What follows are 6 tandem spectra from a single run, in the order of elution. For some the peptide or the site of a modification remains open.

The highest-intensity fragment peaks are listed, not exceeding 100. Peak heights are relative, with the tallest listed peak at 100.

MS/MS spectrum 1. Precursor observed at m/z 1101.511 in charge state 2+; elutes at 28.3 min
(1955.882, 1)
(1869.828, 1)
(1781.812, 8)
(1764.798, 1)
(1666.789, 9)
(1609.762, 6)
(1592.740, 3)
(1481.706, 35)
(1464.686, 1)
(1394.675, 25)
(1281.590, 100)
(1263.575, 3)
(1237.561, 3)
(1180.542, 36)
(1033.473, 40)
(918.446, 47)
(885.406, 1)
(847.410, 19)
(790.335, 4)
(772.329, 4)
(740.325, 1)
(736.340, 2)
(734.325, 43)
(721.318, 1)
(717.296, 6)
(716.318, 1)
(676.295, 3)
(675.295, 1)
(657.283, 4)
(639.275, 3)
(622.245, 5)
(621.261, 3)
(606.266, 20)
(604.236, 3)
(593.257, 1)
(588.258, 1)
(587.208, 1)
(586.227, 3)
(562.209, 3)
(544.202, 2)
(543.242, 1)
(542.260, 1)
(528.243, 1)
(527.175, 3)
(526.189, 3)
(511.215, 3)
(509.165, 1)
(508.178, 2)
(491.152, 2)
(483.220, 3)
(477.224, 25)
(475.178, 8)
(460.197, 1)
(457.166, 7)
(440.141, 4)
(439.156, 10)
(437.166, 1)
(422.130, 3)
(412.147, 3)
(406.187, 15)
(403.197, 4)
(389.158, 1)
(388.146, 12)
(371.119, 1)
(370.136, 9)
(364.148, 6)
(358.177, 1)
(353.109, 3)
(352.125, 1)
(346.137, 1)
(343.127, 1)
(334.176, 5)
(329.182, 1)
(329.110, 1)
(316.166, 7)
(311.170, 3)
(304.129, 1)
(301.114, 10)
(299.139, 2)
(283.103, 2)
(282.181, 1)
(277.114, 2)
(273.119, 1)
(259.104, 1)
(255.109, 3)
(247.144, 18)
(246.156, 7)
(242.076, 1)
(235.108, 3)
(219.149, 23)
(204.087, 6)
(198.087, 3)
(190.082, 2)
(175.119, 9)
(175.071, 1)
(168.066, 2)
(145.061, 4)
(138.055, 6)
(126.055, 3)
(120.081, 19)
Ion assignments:
ion	m/z
y11	1281.590
y8	918.446
y6	734.325
y9	1033.473
y10	1180.542
y13	1481.706
y12	1394.675
y4	477.224
a2	219.149
y5	606.266
Imm-F	120.081
y7	847.410
b2	247.144
y3	406.187
SN(+0.98)GQ internal	388.146
N(+0.98)GQ internal	301.114
y15	1666.789
y1	175.119
y16	1781.812
y2	246.156
b3-H2O	316.166
y14	1609.762
TFD internal	364.148
y6-NH3	717.296
b3	334.176
b4-H2O	403.197
b8-H2O	790.335
FS internal	235.108
y11-H2O	1263.575
GQS-H2O internal	255.109
y14-NH3	1592.740
QSI-H2O internal	311.170
b7	721.318
SS internal	175.071
y3-NH3	389.158
y5-H2O	588.258
y16-NH3	1764.798
TFD-H2O internal	346.137
b6	593.257
GQS internal	273.119
FSSN(+0.98) internal	437.166
QSI internal	329.182
y18	1955.882
y6-H2O	716.318
y13-NH3	1464.686
y4-NH3	460.197
Best hit: VFSSN(+0.98)GQSITFDAIQEAC(+57.02)AR
Assignment confidence: near certain, 99%
Could also be: none close
Matched intensity: 79%
Order taken from the database: V1-F2

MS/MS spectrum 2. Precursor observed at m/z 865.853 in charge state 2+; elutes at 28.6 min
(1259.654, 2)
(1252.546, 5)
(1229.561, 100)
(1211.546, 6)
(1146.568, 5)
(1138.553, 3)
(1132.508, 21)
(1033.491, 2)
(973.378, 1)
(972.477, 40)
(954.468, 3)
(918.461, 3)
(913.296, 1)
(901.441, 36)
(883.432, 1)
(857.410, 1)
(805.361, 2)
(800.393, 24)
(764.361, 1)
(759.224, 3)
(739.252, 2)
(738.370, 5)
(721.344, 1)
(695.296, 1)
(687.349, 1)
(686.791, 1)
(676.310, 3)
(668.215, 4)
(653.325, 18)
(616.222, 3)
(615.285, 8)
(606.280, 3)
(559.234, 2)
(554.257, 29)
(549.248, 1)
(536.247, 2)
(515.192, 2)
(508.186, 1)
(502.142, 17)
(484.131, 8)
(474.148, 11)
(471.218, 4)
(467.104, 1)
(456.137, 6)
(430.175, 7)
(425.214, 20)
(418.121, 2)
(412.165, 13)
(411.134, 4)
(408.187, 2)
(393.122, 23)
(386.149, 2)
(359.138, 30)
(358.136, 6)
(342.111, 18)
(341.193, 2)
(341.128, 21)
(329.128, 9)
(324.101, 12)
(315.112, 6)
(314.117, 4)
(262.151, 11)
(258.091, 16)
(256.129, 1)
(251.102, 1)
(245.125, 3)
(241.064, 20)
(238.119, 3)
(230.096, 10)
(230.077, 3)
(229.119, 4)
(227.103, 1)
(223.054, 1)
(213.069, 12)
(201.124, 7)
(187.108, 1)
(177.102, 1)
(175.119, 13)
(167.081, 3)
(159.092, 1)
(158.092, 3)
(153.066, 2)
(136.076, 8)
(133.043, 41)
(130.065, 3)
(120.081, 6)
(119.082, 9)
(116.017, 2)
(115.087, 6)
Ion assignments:
ion	m/z
y10	1229.561
Imm-C(cam)	133.043
y8	972.477
y7	901.441
PTC(+57.02) internal	359.138
y4	554.257
y6	800.393
PTC(+57.02)-H2O internal	341.128
y9	1132.508
y3	425.214
b2	241.064
b3	342.111
y5	653.325
b4	502.142
C(+57.02)P internal	258.091
y1	175.119
b3-H2O	324.101
a2	213.069
a4	474.148
y2	262.151
C(+57.02)P-CO internal	230.096
PC(+57.02)A internal	329.128
y10²⁺	615.285
Imm-Y	136.076
b4-H2O	484.131
PC(+57.02)AT internal	430.175
VE-CO internal	201.124
y10-H2O	1211.546
Imm-F	120.081
VE internal	229.119
a3	314.117
PTC(+57.02)PC(+57.02) internal	616.222
y8-H2O	954.468
y2-NH3	245.125
PC(+57.02)ATFV internal	676.310
y1-NH3	158.092
b6	759.224
y10-H2O²⁺	606.280
a1	116.017
y3-NH3	408.187
C(+57.02)PC(+57.02) internal	418.121
y4-H2O	536.247
y7-H2O	883.432
y11²⁺	695.296
YS internal	251.102
b8-H2O	913.296
y11-NH3²⁺	686.791
b2-H2O	223.054
Best hit: C(+39.99)PTC(+57.02)PC(+57.02)ATFVEYSR
Assignment confidence: likely, 75%
Could also be: none close

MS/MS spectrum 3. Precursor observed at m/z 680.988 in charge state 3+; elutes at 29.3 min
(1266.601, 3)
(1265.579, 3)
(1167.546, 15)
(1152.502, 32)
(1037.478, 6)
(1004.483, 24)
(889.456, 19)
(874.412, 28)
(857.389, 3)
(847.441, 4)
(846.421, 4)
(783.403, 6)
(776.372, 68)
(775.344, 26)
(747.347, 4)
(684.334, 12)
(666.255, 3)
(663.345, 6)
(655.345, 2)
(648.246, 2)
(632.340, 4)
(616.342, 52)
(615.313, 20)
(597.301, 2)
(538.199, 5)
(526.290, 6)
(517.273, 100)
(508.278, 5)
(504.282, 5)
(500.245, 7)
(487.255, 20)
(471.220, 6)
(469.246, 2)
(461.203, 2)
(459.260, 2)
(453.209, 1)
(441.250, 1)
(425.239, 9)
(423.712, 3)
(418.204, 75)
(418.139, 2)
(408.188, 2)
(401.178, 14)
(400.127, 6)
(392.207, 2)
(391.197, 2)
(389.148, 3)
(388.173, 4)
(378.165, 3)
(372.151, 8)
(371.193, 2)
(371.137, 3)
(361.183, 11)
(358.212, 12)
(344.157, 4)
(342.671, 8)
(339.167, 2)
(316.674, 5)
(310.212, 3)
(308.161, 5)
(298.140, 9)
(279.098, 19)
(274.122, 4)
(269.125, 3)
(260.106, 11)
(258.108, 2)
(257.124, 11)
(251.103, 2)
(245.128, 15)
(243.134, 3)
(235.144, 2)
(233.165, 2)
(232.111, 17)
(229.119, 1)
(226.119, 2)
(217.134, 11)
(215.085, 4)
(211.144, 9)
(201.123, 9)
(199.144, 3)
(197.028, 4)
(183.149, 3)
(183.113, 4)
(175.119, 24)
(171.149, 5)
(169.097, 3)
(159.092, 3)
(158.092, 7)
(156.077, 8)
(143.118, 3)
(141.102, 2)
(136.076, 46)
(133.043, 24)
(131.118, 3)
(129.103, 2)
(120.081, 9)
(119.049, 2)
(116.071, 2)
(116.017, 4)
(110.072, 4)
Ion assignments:
ion	m/z
y5	517.273
y4	418.204
y7	776.372
y6	616.342
Imm-Y	136.076
b9	1152.502
b7	874.412
b6	775.344
Imm-C(cam)	133.043
y1	175.119
y9	1004.483
b4	487.255
b5	615.313
YD internal	279.098
y8	889.456
C(+57.02)V-CO internal	232.111
y10	1167.546
b2	245.128
y4-NH3	401.178
b3	358.212
y3	361.183
a2	217.134
C(+57.02)V internal	260.106
Imm-F	120.081
DL-CO internal	201.123
y1-NH3	158.092
y5-NH3	500.245
b8	1037.478
EQC(+57.02)-H2O internal	400.127
C(+57.02)VYD internal	538.199
VV-CO internal	171.149
a7	846.421
LC(+57.02) internal	274.122
a6	747.347
y3-NH3	344.157
VV internal	199.144
b10	1265.579
LE internal	243.134
VYD internal	378.165
DLC(+57.02) internal	389.148
b7-NH3	857.389
a4	459.260
LEQ internal	371.193
YD-CO internal	251.103
EQC(+57.02) internal	418.139
b4-H2O	469.246
EQ internal	258.108
b5-H2O	597.301
DL internal	229.119
Best hit: PFLEQC(+57.02)VYDLC(+57.02)VVGGER
Assignment confidence: near certain, 99%
Could also be: none close
Matched intensity: 79%
Order taken from the database: P1-F2, G15-E16

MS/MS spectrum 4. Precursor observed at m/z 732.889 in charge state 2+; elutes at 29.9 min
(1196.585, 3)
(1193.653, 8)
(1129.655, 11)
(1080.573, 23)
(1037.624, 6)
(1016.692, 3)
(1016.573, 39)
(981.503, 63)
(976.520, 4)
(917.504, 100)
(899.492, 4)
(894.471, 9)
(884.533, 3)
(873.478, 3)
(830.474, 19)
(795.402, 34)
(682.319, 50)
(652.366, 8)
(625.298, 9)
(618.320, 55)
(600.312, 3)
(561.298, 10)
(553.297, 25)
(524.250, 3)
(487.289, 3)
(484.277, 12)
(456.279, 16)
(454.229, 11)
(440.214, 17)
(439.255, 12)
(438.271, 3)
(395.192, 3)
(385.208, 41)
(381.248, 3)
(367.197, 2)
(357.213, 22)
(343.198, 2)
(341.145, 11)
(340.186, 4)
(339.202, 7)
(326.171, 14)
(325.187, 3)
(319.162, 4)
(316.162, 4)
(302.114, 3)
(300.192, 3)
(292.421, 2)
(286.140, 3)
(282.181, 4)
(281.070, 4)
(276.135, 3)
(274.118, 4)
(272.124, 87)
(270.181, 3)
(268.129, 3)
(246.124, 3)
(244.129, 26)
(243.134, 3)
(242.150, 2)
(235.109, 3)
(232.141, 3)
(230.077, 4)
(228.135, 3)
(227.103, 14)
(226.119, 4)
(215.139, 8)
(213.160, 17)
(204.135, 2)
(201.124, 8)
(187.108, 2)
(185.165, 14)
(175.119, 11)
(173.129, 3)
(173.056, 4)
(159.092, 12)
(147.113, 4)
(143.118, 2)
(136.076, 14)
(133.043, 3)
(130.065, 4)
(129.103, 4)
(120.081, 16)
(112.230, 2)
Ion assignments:
ion	m/z
y9-CH4SO	917.504
b3	272.124
y9	981.503
y6-CH4SO	618.320
y6	682.319
b4	385.208
y10-CH4SO	1016.573
y7	795.402
a3	244.129
b6-H2O	553.297
y10	1080.573
a4	357.213
y8-CH4SO	830.474
VL internal	213.160
a5	456.279
VL-CO internal	185.165
b5	484.277
y1	175.119
y11-CH4SO	1129.655
y5-CH4SO	561.298
y8	894.471
y5	625.298
b7-H2O	652.366
y11	1193.653
b2	173.056
LVS-H2O internal	282.181
y4	524.250
LVS internal	300.192
GVL internal	270.181
b4-H2O	367.197
VS internal	187.108
Best hit: N(+0.98)GVLVSVLGTTTM(+15.99)R
Assignment confidence: near certain, 99%
Could also be: none close
Matched intensity: 73%
Order taken from the database: N1-G2, T11-M13

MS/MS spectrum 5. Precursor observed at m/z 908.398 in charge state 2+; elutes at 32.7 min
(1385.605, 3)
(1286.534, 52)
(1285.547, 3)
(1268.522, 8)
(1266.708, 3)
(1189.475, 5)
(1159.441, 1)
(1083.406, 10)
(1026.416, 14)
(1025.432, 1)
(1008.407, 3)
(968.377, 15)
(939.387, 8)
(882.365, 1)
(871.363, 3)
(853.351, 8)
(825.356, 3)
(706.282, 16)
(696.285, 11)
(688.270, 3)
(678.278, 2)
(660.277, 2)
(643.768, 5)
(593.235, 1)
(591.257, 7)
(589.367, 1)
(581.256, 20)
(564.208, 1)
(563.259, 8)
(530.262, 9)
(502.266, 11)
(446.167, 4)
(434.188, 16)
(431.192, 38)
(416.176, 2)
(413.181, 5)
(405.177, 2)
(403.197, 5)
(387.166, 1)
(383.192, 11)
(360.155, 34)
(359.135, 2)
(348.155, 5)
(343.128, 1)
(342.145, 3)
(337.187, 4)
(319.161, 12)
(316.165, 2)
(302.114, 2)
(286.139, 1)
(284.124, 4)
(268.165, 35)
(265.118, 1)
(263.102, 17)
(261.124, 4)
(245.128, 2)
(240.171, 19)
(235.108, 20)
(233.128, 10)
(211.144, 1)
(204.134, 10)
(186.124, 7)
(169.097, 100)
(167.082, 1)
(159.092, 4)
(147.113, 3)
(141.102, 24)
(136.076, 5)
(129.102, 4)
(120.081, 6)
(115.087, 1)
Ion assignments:
ion	m/z
PA internal	169.097
y11	1286.534
b4	431.192
PAV internal	268.165
b3	360.155
PA-CO internal	141.102
y5	581.256
a2	235.108
b2	263.102
PYSGWD internal	706.282
y4	434.188
y9	1026.416
y3	319.161
y6	696.285
a5	502.266
y2	204.134
PY-CO internal	233.128
b5	530.262
y11-H2O	1268.522
y8	939.387
y2-H2O	186.124
PYSGW internal	591.257
Imm-F	120.081
PYS internal	348.155
y10	1189.475
a4	403.197
b4-H2O	413.181
y11²⁺	643.768
Imm-Y	136.076
SGWD internal	446.167
Imm-W	159.092
y1-H2O	129.102
PY internal	261.124
y1	147.113
y9-H2O	1008.407
y12	1385.605
b3-H2O	342.145
GWD internal	359.135
y4-H2O	416.176
PYSG internal	405.177
y6-H2O	678.278
WD internal	302.114
FP internal	245.128
FPA internal	316.165
WDFN(+0.98) internal	564.208
y7	882.365
Best hit: DFPAVPYSGWDFN(+0.98)DGK
Assignment confidence: near certain, 99%
Could also be: none close
Matched intensity: 84%
Order taken from the database: D1-F2

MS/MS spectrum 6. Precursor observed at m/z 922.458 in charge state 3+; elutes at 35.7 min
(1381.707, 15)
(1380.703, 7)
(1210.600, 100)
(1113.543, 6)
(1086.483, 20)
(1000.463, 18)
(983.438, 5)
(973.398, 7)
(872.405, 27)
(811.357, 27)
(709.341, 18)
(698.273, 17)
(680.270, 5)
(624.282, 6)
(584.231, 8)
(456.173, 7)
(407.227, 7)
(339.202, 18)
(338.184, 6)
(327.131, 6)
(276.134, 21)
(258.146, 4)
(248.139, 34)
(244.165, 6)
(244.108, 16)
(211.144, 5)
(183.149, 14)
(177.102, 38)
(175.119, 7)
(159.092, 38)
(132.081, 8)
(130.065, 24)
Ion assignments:
ion	m/z
y9	1210.600
a1	177.102
Imm-W	159.092
a2	248.139
y6	872.405
b2	276.134
b9	1086.483
y5	709.341
PLQ internal	339.202
y7	1000.463
PDNEQN internal	698.273
WG internal	244.108
LP-CO internal	183.149
PDNEQ internal	584.231
PDNE internal	456.173
y1	175.119
b8	973.398
y11	1380.703
y8	1113.543
y2	338.184
PDN internal	327.131
LP internal	211.144
y7-NH3	983.438
Best hit: (+57.02)-FAPDNEQNILWGLPLQYGWQYR
Assignment confidence: long shot, 35%
Could also be: none close

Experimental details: Sample species: Homo sapiens. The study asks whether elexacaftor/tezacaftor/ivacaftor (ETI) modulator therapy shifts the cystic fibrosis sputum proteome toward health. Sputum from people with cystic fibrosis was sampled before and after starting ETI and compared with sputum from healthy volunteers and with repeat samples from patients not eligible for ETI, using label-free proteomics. Sample conditions: material: sputum. Enzyme used for proteolysis: trypsin. Acquisition instrument: Q Exactive HF.